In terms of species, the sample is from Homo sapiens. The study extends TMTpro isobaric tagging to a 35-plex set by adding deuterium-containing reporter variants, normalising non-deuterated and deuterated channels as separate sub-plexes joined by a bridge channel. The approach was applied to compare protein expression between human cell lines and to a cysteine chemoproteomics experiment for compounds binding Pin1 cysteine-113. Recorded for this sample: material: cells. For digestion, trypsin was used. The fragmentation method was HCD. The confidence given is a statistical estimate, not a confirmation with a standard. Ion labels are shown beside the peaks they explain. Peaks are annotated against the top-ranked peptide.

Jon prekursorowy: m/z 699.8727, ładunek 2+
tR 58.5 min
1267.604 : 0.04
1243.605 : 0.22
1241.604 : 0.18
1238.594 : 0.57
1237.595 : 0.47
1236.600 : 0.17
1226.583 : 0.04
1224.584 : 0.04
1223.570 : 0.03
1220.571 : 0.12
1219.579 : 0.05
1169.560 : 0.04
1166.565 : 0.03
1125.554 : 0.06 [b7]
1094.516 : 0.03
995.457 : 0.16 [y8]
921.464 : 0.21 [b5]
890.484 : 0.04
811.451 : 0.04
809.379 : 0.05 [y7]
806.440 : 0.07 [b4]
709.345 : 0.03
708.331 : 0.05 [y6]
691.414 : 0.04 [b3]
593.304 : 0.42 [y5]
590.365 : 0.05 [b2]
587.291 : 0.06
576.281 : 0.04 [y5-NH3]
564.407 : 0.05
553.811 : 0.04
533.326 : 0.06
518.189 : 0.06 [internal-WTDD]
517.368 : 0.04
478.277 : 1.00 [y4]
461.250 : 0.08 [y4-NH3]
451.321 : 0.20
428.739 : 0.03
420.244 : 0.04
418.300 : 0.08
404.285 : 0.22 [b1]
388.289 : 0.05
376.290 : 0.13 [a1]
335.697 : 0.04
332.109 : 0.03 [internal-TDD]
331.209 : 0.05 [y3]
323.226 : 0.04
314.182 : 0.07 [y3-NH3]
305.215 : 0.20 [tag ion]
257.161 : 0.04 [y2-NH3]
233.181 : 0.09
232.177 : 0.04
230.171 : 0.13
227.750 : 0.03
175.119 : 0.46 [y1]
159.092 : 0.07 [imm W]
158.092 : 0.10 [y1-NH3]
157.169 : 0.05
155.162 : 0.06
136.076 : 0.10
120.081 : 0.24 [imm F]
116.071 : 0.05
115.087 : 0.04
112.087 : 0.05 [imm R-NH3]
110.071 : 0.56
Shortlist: {"[+304.2071]-VWTDDFGVR": 0.99}
Modified residues: a TMTpro tag on the N-terminus | Formula: C58[13C]7H96N14[15N]2O18 | Calculated monoisotopic mass: 1397.7264 Da | Precursor error: +3.2 ppm | Bonds covered: 8 of 8 | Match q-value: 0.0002 | Species: Homo sapiens | Measured neutral mass: 1397.731 Da